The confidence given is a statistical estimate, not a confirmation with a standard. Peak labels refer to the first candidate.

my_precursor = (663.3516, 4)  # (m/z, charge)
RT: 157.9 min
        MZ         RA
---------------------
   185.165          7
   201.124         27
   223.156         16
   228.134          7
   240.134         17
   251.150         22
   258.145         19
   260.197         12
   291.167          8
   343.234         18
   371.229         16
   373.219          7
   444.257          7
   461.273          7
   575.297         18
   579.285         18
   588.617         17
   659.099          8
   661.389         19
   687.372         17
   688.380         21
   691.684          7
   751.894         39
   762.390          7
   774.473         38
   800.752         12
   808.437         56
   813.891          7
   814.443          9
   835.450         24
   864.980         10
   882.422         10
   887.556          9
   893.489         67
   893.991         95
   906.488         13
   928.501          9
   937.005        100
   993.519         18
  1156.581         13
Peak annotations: {"291.167": "y3 +GSK", "461.273": "y5 +AV", "661.389": "y7 +TV", "774.473": "y8 +L", "887.556": "y9 +I", "814.443": "y16++", "800.752": "y22+++", "251.150": "b2 +HL", "813.891": "b14++", "882.422": "b15++ +H", "588.617": "b15+++", "688.380": "b6-H2O", "223.156": "a2", "659.099": "precursor-NH3++++", "228.134": "internal AVG", "371.229": "internal TVAV"}
Ranked matches: {"HLVQLDW[+31.9898]VSKEDGSHILTVAVGSK": 0.35}
Observed mass: 2649.377 Da

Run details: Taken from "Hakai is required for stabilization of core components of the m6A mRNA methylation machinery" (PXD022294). The specimen is from Drosophila melanogaster. Experimental condition: strain: S2R+; material: cells; genotype: control knockdown (lacZ dsRNA). For digestion, trypsin was used. Recorded with HCD fragmentation (instrument: Q Exactive Plus).